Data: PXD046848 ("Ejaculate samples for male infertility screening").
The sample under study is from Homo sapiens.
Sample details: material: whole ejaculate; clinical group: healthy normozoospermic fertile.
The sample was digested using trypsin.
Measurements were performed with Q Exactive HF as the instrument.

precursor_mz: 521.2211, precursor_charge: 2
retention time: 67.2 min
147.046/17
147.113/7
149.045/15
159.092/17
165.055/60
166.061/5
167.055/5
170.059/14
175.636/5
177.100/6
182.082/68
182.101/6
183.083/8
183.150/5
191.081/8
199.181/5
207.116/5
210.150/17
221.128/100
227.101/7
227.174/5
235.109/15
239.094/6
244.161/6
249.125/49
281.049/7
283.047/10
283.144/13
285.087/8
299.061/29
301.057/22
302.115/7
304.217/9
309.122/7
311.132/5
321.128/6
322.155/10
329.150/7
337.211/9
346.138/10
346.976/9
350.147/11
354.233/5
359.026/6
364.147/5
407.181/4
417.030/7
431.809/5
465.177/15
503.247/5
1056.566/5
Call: TFYWDFY, probability 0.75
Observed mass: 1040.428 Da
What each peak is: 221.128 = a2+, 182.082 = y1+, 249.125 = b2+, 159.092 = imm W, 465.177 = internal YWD, 329.150 = y2+